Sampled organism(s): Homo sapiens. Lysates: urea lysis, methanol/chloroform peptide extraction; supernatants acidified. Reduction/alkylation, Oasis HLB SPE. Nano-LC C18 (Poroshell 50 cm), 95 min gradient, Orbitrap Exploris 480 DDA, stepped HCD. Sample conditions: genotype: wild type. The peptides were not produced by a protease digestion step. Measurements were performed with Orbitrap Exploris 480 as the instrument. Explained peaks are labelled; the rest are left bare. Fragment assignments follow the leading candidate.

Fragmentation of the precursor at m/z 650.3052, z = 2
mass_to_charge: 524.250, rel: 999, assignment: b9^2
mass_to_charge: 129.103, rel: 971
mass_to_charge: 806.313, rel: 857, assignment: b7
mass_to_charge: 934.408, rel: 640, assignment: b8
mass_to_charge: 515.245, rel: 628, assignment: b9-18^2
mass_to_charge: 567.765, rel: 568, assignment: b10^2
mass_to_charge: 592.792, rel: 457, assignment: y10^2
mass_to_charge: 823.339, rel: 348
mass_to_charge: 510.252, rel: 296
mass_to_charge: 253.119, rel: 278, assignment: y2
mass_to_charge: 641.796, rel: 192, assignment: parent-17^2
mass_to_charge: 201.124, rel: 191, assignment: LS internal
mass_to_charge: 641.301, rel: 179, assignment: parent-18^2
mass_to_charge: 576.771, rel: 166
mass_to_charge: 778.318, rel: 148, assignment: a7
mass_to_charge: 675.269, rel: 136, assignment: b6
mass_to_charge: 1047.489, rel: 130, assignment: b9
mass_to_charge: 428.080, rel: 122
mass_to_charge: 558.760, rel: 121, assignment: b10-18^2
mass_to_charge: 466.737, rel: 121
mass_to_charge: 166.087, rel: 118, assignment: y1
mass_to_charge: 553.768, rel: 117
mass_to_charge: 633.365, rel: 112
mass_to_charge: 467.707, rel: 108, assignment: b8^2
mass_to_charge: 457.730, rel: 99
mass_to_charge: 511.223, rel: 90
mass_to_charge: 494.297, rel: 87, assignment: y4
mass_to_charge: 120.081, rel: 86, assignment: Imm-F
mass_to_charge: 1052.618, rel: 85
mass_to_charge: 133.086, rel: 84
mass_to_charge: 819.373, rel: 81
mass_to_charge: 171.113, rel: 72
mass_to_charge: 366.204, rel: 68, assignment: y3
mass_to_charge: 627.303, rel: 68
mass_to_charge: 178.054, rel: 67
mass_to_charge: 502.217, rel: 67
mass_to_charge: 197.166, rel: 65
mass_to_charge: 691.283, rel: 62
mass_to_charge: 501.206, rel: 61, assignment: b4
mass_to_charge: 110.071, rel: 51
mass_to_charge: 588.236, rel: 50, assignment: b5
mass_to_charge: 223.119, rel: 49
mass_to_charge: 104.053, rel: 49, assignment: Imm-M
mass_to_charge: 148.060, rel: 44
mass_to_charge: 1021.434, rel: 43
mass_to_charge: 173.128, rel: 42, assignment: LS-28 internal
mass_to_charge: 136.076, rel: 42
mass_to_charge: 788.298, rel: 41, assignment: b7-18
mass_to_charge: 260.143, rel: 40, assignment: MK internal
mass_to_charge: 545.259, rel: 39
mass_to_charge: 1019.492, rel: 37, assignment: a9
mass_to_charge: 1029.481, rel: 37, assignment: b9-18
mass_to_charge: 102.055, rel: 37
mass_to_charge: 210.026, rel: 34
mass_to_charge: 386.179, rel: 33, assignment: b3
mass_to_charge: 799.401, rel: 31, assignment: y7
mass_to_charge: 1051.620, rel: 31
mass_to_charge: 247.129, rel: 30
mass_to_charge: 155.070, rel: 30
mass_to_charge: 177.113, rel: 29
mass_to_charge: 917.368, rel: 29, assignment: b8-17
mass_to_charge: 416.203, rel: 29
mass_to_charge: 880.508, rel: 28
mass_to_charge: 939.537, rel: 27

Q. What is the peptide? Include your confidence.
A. DNRDSSMKLSF
Confidence: high, 99%

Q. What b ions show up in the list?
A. b3, b4, b5, b6, b7, b8, b9 and b10.

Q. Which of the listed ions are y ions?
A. y1, y2, y3, y4, y7 and y10.

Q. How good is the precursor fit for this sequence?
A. Error in ppm: +2.6 (calculated m/z 650.3035).

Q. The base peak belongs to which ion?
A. The signal at m/z 524.250 corresponds to b9^2, namely the first 9 residues (DNRDSSMKL), charge 2+.